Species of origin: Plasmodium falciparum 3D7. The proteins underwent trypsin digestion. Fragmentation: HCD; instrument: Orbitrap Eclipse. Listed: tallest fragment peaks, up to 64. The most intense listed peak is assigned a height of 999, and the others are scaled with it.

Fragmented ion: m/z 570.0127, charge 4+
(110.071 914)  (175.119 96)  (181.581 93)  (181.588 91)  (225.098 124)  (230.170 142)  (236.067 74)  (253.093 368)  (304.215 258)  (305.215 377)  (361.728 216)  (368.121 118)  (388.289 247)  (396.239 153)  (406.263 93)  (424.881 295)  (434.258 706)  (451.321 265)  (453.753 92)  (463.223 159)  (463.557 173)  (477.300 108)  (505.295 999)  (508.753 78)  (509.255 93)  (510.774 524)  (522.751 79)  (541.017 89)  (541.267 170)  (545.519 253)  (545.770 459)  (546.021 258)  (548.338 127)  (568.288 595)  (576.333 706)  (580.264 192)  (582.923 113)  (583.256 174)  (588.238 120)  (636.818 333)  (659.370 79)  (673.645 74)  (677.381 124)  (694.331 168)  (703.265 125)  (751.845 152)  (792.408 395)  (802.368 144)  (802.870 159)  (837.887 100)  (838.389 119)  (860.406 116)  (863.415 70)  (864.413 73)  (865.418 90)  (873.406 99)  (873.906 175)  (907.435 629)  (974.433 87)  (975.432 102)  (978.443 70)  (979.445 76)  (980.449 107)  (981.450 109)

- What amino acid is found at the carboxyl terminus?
  K, that is, lysine.

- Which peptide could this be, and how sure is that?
  (tmtpro)-EAATDDHDNDS(ph)DRK(tmtpro)
Confidence: high, 99%

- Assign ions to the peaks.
  Imm-H = 110.071, internal-DH-CO = 225.098, internal-DH = 253.093, y2^2 = 304.215, cleaved tag = 305.215, y3^2 = 361.728, internal-DDH = 368.121, y4-H3PO4^2 = 396.239, a1 = 406.263, b1 = 434.258, y1 = 451.321, y5-H3PO4^2 = 453.753, a2 = 477.300, b2 = 505.295, y6-H3PO4^2 = 510.774, b7^2 = 522.751, parent-H3PO4^4 = 545.519, parent-H3PO4^4+i = 545.770, parent-H3PO4^4+2i = 546.021, a3 = 548.338, y7-H3PO4^2 = 568.288, b3 = 576.333, b8^2 = 580.264, y8-H3PO4^2 = 636.818, b4-H2O = 659.370, b4 = 677.381, y9-H3PO4^2 = 694.331, y10-H3PO4^2 = 751.845, b5 = 792.408, y11-H3PO4^2 = 802.368, y11-H3PO4^2+i = 802.870, y12-H3PO4^2 = 837.887, y12-H3PO4^2+i = 838.389, y13-H3PO4^2 = 873.406, y13-H3PO4^2+i = 873.906, b6 = 907.435

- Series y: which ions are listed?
  y1, y2 and y3.

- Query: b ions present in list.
  b1, b2, b3, b4, b5, b6, b7 and b8.